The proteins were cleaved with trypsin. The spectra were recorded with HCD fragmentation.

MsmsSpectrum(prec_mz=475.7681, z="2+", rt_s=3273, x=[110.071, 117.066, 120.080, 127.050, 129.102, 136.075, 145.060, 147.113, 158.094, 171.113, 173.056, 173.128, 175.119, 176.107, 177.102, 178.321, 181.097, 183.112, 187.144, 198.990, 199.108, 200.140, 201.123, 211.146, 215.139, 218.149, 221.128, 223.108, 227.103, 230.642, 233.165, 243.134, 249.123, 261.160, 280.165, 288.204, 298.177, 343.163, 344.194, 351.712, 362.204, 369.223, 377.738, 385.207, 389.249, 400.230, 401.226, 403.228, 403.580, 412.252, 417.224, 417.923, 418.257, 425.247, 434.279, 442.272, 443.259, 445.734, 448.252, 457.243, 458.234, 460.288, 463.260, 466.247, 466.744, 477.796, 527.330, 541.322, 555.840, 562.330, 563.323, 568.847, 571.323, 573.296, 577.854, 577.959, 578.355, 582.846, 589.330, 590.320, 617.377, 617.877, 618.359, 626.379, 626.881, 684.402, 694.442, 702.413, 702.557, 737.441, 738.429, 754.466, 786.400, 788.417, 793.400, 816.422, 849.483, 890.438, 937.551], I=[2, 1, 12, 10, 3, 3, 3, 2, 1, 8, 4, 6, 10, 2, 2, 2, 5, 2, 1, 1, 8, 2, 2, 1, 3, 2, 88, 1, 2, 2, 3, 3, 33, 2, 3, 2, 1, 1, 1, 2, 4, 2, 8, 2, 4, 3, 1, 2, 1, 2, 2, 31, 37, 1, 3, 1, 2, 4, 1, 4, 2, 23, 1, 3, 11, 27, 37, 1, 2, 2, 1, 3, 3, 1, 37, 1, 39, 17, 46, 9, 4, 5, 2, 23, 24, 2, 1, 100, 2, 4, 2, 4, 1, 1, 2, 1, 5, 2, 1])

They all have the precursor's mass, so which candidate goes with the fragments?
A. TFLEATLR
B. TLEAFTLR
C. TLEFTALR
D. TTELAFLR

A, TFLEATLR. b and y ion matches: 11 for A, 6 for B, 6 for C and 4 for D.

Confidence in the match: 99%
Peak annotations: {"immonium F": 120.080, "y1-NH3+": 158.094, "y1+": 175.119, "TL-CO internal": 187.144, "TL internal": 215.139, "a2+": 221.128, "FL-CO internal": 233.165, "LE internal": 243.134, "b2+": 249.123, "FL internal": 261.160, "y2+": 288.204, "b3-H2O+": 344.194, "y6++": 351.712, "b3+": 362.204, "y3+": 389.249, "y7++": 425.247, "y4-NH3+": 443.259, "y4+": 460.288, "y5-H2O+": 571.323, "y5+": 589.330, "y6-H2O+": 684.402, "y6+": 702.413, "y7+": 849.483}